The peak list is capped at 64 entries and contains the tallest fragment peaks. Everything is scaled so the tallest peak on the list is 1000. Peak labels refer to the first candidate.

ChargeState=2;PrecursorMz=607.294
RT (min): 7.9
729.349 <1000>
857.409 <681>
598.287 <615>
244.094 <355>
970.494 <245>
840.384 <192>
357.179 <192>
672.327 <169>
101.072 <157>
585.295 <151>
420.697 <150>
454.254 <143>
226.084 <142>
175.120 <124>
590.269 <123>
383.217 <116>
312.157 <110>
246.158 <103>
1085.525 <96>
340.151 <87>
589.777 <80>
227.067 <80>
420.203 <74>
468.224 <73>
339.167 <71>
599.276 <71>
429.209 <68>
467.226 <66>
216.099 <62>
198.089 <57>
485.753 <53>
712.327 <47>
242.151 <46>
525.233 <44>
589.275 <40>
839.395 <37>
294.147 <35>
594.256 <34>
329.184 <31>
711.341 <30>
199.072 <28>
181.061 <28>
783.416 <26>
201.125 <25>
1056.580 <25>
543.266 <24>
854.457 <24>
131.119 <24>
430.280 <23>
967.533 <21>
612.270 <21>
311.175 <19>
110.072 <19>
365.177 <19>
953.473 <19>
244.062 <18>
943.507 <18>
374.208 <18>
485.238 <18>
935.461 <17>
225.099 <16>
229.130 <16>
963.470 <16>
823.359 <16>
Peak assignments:
101.07 a1
110.07 H immonium
175.12 y1
216.10 a2
226.08 b2-H2O
227.07 b2-NH3
229.13 y2-NH3
242.15 IQ internal
244.09 b2
246.16 y2
329.18 a3
339.17 b3-H2O
340.15 b3-NH3
357.18 b3
365.18 y7 2+
383.22 y3
420.20 y8-H2O 2+
420.70 y8-NH3 2+
429.21 y8 2+
454.25 y4
467.23 b4-H2O
485.24 b4
485.75 y9 2+
525.23 b5-NH3
543.27 y10 2+
585.30 y5
598.29 prec-H2O 2+
612.27 b6-NH3
672.33 y6
711.34 y7-H2O
712.33 y7-NH3
729.35 y7
839.40 y8-H2O
840.38 y8-NH3
857.41 y8
953.47 y9-NH3
970.49 y9
1085.53 y10
Leading candidate: QDIQGSMAHAR
Probability: 99%
Next best: none close
PTMs: none | Molecular formula: C48H80N18O17S | Cleavages seen: 10 of 10 | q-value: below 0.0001 | From protein: Argininosuccinate lyase (argH, A0A8S0WM05) | Protein positions: 32-42 | Taxon: Acididesulfobacillus acetoxydans | Residues the ladder does not order: none
Likely co-fragmented peptide: RLAANQEAIAR (2+), giving y4 430.28, b7 783.42, b8 854.46, y9 943.51, b9 967.53, y10 1056.58

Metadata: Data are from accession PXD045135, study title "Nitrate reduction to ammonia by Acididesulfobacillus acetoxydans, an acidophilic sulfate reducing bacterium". The origin of the sample is Acididesulfobacillus acetoxydans. Acididesulfobacillus acetoxydans, an acidophilic sulfate reducer, was grown with nitrate or sulfate as electron acceptor to find enzymes of dissimilatory nitrate reduction to ammonium. Comparative proteomics of four biological replicates per condition was performed. The proteins underwent trypsin digestion. Setup: Orbitrap Exploris 480, HCD.